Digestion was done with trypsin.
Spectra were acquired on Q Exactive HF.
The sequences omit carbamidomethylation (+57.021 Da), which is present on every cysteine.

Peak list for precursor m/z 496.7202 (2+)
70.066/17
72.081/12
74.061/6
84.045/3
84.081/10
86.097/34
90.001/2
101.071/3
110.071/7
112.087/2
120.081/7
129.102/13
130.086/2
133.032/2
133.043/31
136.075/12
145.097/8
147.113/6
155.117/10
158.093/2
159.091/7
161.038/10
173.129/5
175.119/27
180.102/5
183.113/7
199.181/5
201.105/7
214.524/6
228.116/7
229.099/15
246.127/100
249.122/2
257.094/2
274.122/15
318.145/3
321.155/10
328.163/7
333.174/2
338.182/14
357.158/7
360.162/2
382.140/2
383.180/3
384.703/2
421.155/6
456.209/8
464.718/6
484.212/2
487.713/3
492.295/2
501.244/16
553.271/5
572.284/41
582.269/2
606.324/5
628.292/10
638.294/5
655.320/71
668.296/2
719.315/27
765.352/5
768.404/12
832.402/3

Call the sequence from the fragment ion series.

The precursor m/z of 496.7202 at charge 2+ translates to a neutral mass of 991.426 Da.

Reading from the C-terminal end, the y series starts at water plus a proton (19.018):
y1 175.119: +156.101 = R
y2 338.182: +163.063 = Y
y3 501.244: +163.062 = Y
y4 572.284: +71.040 = A
y5 719.315: +147.031 = M(+15.99)
y6 832.402: +113.087 = L/I
Remaining mass between the last y ion and MH+: 160.03 = C(+57.02)

The b series goes from the N-terminus, and its starting value is a proton (1.007):
b2 274.122: +273.115 = a mass that would fit C(+57.02) + L/I, or S + W
b3 421.155: +147.033 = M(+15.99)

CLM[Oxidation]AYYR matches; calculated mass 991.426 Da. Note that the steps do not separate L from I.

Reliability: 0.99
Fragment matches: 175.119 y1 | 338.182 y2 | 501.244 y3 | 572.284 y4 | 719.315 y5 | 360.162 y5^2 | 832.402 y6 | 274.122 b2 | 421.155 b3 | 158.093 y1-NH3 | 321.155 y2-NH3 | 655.320 y5-CH4SO | 328.163 y5-CH4SO^2 | 768.404 y6-CH4SO | 357.158 b3-CH4SO | 133.043 a1 | 246.127 a2 | 464.718 prec-CH4SO^2 | 487.713 prec-H2O^2 | 382.140 internal M[Oxidation]AY | 86.097 L/I immonium | 112.087 R-NH3 immonium | 136.075 Y immonium